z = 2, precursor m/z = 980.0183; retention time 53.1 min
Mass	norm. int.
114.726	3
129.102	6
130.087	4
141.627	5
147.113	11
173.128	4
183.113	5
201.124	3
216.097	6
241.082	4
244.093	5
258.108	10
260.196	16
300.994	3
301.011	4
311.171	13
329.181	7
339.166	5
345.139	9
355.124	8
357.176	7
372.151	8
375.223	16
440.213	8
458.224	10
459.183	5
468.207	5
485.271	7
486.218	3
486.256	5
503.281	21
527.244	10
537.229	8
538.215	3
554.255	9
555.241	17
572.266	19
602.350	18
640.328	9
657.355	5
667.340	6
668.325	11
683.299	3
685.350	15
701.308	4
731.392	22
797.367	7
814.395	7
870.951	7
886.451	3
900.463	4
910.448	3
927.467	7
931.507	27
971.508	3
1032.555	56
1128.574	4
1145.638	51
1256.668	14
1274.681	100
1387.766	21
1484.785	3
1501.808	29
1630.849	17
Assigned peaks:
* 147.113 = y1
* 260.196 = y2
* 375.223 = y3
* 503.281 = y4
* 602.350 = y5
* 731.392 = y6
* 931.507 = y7
* 1032.555 = y8
* 1145.638 = y9
* 1274.681 = y10
* 1387.766 = y11
* 1501.808 = y12
* 1630.849 = y13
* 201.124 = b2
* 329.181 = b3
* 458.224 = b4
* 572.266 = b5
* 685.350 = b6
* 814.395 = b7
* 129.102 = y1-18
* 130.087 = y1-17
* 485.271 = y4-18
* 486.256 = y4-17
* 1256.668 = y10-18
* 1484.785 = y12-17
* 870.951 = y14-18^2+
* 183.113 = b2-18
* 311.171 = b3-18
* 440.213 = b4-18
* 554.255 = b5-18
* 555.241 = b5-17
* 667.340 = b6-18
* 668.325 = b6-17
* 797.367 = b7-17
* 910.448 = b8-17
* 173.128 = a2
* 657.355 = a6
* 971.508 = parent-17^2+
* 216.097 = internal SQ
* 244.093 = internal EN
* 258.108 = internal QE
* 339.166 = internal ENI-18
* 345.139 = internal SQE
* 357.176 = internal ENI
* 372.151 = internal QEN
* 459.183 = internal SQEN
* 486.218 = internal ENIE
Peptide call: LSQENIELTK(+72.02)EVQDLK
ID confidence: 0.90
Close rivals: n/a
PTMs: lactylation on K10; Chemical formula: C84H143N21O32; Calculated monoisotopic mass: 1958.0208 Da; Precursor mass error: +0.6 ppm; Intensity explained: 88%; Backbone bonds with an ion: 14 of 15; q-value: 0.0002; Order not fixed by the main ion series: L1-S2

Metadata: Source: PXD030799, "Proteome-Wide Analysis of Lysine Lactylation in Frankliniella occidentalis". organism=Frankliniella sp. BIOUG14947-G11. Sample conditions: material: whole insect; extract: anti-lactyllysine immunoaffinity enrichment. enzyme=trypsin. Precursors were fragmented using HCD; instrument: Q Exactive HF.